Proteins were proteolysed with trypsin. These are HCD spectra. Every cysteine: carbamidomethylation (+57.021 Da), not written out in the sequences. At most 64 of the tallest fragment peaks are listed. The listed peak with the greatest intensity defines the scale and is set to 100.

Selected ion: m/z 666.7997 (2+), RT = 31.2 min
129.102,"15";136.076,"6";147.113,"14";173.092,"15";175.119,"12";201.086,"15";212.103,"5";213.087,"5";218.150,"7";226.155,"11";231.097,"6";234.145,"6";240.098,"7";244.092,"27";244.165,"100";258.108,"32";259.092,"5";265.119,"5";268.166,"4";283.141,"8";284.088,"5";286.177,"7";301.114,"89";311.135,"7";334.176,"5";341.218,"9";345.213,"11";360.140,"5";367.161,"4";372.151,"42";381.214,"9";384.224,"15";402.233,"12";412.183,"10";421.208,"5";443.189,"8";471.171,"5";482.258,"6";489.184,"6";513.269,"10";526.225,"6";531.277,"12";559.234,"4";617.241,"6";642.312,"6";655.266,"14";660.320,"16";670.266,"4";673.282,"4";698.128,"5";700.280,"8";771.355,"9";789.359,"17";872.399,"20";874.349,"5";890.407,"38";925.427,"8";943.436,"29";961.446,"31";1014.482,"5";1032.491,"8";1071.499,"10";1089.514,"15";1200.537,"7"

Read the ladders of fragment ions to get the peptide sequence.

Charge 2+ and m/z 666.7997 put the neutral mass of the precursor at 1331.585 Da.

The y ladder begins at 19.018 (water plus a proton) and is read from the C-terminus:
y1 147.113: +128.095 = K
y2 244.165: +97.052 = P
y3 345.213: +101.048 = T
y4 402.233: +57.020 = G
y5 531.277: +129.044 = E
y6 660.320: +129.043 = E
y7 789.359: +129.039 = E
y8 890.407: +101.048 = T
y9 961.446: +71.039 = A
y10 1032.491: +71.045 = A
y11 1089.514: +57.023 = G
Subtract the last y ion from the whole peptide (MH+): 243.08 = possibly D + Q, or E + N (order not shown)

In the b series, reading runs from the N-terminus and begins at a proton (1.007):
b2 244.092: +243.085 = possibly D + Q, or E + N, or G + W (order not shown)
b3 301.114: +57.022 = G
b4 372.151: +71.037 = A
b5 443.189: +71.038 = A
b7 673.282: +230.093 = possibly E + T, or M + V (order not shown)

Result: {243.085}GAATEEEGTPK, incomplete where a mass is shown.

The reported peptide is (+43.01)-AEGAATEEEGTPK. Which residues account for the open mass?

243.085 Da is (+43.01)-AE, whose residues add up to 243.086.
Peptide mass: 1331.584 Da (calculated).

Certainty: 0.99
What each peak is: y1-18 = 129.10; y1 = 147.11; int. AT = 173.09; int. TE-18 = 213.09; y2-18 = 226.16; int. TE = 231.10; int. EGA-18 = 240.10; b2 = 244.09; y2 = 244.17; int. EGA = 258.11; int. EE = 259.09; b3 = 301.11; y3 = 345.21; int. TEE = 360.14; b4 = 372.15; y4-18 = 384.22; y4 = 402.23; b5 = 443.19; int. TEEE = 489.18; y5-18 = 513.27; b6-18 = 526.23; y5 = 531.28; y6-18 = 642.31; b7-18 = 655.27; y6 = 660.32; b7 = 673.28; y7-18 = 771.36; y7 = 789.36; y8-18 = 872.40; y8 = 890.41; y9-18 = 943.44; y9 = 961.45; y10-18 = 1014.48; y10 = 1032.49; y11-18 = 1071.50; y11 = 1089.51; y12-18 = 1200.54